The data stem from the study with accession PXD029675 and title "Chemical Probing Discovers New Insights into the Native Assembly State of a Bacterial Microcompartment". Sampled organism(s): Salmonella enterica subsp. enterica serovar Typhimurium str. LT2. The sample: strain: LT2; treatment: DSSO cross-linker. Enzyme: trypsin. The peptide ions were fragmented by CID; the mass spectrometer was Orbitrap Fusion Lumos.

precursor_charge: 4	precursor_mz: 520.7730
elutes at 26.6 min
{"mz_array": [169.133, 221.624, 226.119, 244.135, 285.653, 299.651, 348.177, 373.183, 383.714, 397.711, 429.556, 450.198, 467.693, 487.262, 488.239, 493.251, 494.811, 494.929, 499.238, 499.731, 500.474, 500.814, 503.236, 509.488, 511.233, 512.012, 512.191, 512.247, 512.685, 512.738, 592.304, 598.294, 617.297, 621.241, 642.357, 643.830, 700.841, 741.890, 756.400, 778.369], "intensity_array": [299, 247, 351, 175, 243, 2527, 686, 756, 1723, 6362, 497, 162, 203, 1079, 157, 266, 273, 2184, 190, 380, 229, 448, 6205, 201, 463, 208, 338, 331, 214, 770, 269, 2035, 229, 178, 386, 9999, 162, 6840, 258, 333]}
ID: RESPQPVPTLNDQM(ox)ARPK 0.90
Elemental formula: C87H146N28O29S
Calculated mass: 2079.0531 Da
Mass error: +4.7 ppm
Matched intensity: 79%
Neutral mass: 2079.063 Da
Residues whose order the peaks leave open: R1-S3, P4-Q5, P8-L10, N11-K18
What each peak is:
  488.239 y8++
  643.830 y11++ +PTL
  429.556 y11+++
  741.890 y13++ +PV
  494.929 y13+++
  373.183 b3 +RES
  598.294 b5 +PQ
  299.651 b5++
  348.177 b6++ +P
  397.711 b7++ +V
  226.119 int. PQ
  503.236 int. QM(ox)AR